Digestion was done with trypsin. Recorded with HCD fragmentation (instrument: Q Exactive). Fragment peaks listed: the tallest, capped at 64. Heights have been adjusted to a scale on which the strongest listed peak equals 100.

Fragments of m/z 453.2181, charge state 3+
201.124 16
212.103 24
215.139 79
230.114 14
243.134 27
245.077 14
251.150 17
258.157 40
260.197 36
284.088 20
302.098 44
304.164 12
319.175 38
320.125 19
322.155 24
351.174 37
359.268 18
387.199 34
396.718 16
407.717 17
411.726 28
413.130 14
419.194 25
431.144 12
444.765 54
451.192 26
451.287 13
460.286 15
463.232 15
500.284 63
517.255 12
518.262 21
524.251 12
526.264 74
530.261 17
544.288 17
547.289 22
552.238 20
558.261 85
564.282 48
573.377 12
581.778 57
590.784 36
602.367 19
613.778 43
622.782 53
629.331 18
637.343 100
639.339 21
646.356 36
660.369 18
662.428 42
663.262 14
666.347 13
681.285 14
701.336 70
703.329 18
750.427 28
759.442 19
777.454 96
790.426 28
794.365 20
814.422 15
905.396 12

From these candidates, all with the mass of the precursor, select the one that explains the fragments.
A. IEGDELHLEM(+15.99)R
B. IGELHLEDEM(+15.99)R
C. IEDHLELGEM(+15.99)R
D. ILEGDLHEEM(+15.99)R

(A)

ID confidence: 99%
Peak labels: 215.139 = a2, 243.134 = b2, 258.157 = y2-64, 284.088 = int(EGD-18), 302.098 = int(EGD), 319.175 = y5-64(2+), 322.155 = y2, 351.174 = y5(2+), 387.199 = y3-64, 407.717 = y6(2+), 431.144 = int(EGDE), 451.192 = y3, 463.232 = y7-18(2+), 500.284 = y4-64, 526.264 = y9-64(2+), 558.261 = y9(2+), 564.282 = y4, 590.784 = y10-64(2+), 613.778 = y10-18(2+), 622.782 = y10(2+), 637.343 = y5-64, 701.336 = y5, 750.427 = y6-64, 794.365 = b7, 814.422 = y6